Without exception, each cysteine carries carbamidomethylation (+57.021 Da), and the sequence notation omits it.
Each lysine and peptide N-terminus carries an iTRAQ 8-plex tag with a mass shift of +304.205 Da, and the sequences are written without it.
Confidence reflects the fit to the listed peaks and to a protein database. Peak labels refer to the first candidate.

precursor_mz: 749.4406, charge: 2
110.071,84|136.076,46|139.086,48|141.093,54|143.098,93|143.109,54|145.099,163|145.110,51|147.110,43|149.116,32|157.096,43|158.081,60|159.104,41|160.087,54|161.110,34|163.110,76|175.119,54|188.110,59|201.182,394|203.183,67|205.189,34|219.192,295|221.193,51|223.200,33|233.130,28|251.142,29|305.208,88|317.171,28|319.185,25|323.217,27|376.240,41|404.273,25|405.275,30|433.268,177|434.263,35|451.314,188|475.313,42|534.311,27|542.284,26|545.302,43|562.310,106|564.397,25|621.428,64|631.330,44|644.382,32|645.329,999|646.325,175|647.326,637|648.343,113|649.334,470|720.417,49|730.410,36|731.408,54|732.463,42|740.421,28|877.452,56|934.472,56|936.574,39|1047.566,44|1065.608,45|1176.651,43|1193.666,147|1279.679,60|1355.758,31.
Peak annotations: {"451.314": "y1 +K", "564.397": "y2 +L", "621.428": "y3 +G", "936.574": "y6 +SVE", "1065.608": "y7 +E", "433.268": "b1 +Q", "562.310": "b2 +E", "649.334": "b3 +S", "877.452": "b5 +VE", "934.472": "b6 +G", "1047.566": "b7 +L", "732.463": "y4-H2O", "631.330": "b3-H2O", "730.410": "b4-H2O", "405.275": "a1", "534.311": "a2", "740.421": "parent-H2O²⁺", "305.208": "intact tag"}
Proposed peptide: QESVEGLK (98%)
Modified residues: only the fixed ones; Molecular formula: C51[13C]14H112N16[15N]2O21; Calculated monoisotopic mass: 1496.8660 Da; Precursor error: +0.4 ppm; Explained intensity: 25%; Backbone bonds with an ion: 6 of 7; Observed mass: 1496.867 Da

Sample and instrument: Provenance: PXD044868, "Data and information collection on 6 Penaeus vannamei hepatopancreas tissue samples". Sample organism: Penaeus vannamei. Sample details: material: hepatopancreas; treatment: white spot syndrome virus infection; time: 12 h post infection. The proteins had been digested by trypsin. Recorded on Q Exactive HF.